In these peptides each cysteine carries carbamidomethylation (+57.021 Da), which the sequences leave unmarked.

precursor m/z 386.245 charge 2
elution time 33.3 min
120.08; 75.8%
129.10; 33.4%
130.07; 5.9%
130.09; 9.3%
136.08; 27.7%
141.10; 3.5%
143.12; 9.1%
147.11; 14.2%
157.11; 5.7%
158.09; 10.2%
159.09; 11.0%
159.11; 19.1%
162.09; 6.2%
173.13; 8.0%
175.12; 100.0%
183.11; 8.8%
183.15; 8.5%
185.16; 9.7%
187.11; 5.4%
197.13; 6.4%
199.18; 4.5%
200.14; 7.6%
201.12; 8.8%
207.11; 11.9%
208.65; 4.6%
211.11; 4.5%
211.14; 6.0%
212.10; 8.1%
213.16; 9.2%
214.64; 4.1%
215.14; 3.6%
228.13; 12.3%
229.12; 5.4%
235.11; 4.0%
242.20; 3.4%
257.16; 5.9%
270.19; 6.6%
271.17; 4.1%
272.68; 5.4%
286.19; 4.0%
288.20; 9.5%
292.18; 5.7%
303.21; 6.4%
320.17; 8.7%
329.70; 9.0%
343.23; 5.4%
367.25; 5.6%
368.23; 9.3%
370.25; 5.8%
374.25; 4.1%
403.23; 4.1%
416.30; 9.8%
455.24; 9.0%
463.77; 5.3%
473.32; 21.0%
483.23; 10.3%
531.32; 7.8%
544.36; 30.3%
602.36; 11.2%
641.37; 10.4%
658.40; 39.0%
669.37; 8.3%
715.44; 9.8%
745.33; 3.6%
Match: INAGIKR (0.99)
Mods: none | Monoisotopic mass: 770.4763 Da | Share of listed intensity explained: 38% | Bond coverage: 6 of 6 | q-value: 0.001 | Protein match: Deoxycytidylate deaminase (Ferpe_1138, H9UCJ6) | Species: Fervidobacterium pennivorans | Peptide ends: one end was not made by the enzyme | Residues the ladder does not order: none
Fragment ions:
175.12  y(1)
303.21  y(2)
416.30  y(3)
473.32  y(4)
544.36  y(5)
272.68  y(5)^2
658.40  y(6)
329.70  y(6)^2
228.13  b(2)
157.11  y(1)-H2O
158.09  y(1)-NH3
286.19  y(2)-NH3
641.37  y(6)-NH3
211.11  b(2)-NH3
200.14  a(2)
271.17  a(3)
370.25  internal AGIK

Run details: The analysed material came from Fervidobacterium pennivorans DSM 9078. Recorded for this sample: strain: DSM 9078; genome: CP003260. The digest was prepared with trypsin. The measurements were made on Orbitrap Exploris 480.